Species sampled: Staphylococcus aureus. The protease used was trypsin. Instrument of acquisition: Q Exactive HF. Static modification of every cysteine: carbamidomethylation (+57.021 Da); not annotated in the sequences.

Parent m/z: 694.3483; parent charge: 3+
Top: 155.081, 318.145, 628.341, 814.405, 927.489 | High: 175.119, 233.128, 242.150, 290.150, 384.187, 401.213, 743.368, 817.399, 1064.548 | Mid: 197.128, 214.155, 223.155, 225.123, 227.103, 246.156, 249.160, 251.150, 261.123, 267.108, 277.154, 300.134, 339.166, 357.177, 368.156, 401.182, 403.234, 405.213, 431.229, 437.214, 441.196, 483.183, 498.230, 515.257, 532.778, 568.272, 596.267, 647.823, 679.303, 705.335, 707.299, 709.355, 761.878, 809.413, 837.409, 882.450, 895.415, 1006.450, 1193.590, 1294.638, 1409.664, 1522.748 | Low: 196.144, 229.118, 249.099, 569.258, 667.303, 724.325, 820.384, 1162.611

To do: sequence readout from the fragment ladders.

Neutral precursor mass: 2080.023 Da, from m/z 694.3483 at charge 3+.

The y series goes from the C-terminus, and its starting value is water plus a proton (19.018):
y1 175.119: +156.101 = R
y3 401.213: +226.094 = a gap (could be E + P, in either order)
y4 515.257: +114.044 = N
y5 628.341: +113.084 = L/I
y6 743.368: +115.027 = D
y7 814.405: +71.037 = A
y8 927.489: +113.084 = L/I
y9 1064.548: +137.059 = H
y10 1193.590: +129.042 = E
y11 1294.638: +101.048 = T
y12 1409.664: +115.026 = D
y13 1522.748: +113.084 = L/I
Spacing between the final y ion and MH+: 558.28 = residues left unassigned

With a proton (1.007) as the starting point, the b ladder from the N-terminus reads:
b2 155.081: +154.074 = a gap (could be G + P, in either order)
b3 318.145: +163.064 = Y
b4 431.229: +113.084 = L/I

The complement of y 1522.748 lies 128.06 from b 431.229: Q

Together the steps give [154.074 Da]YLQLDTEHLADLN[226.094 Da]R, with each open stretch written as its mass. Mass does not tell L from I, so L stands for either.

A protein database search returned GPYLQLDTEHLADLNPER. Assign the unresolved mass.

Gap 154.074 -> GP (154.074)
Gap 226.094 -> PE (226.095)
Total: 2080.023 Da calculated, 2080.023 Da from the precursor.

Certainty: 99%
Peak assignments:
  175.119 y1
  401.213 y3
  515.257 y4
  628.341 y5
  743.368 y6
  814.405 y7
  927.489 y8
  1064.548 y9
  532.778 y9(2+)
  1193.590 y10
  1294.638 y11
  647.823 y11(2+)
  1409.664 y12
  705.335 y12(2+)
  1522.748 y13
  761.878 y13(2+)
  882.450 y15(2+)
  155.081 b2
  318.145 b3
  431.229 b4
  384.187 y3-17
  498.230 y4-17
  817.399 y14-17(2+)
  300.134 b3-18
  569.258 b10-17(2+)
  290.150 a3
  403.234 a4
  214.155 int(LQ-28)
  223.155 int(HL-28)
  227.103 int(PE)
  229.118 int(LD)
  233.128 int(PY-28)
  242.150 int(LQ)
  249.099 int(EH-18)
  249.160 int(YL-28)
  251.150 int(HL)
  261.123 int(PY)
  267.108 int(EH)
  277.154 int(YL)
  357.177 int(QLD)
  368.156 int(TEH)
  405.213 int(YLQ)
  437.214 int(HLAD)
  483.183 int(DTEH)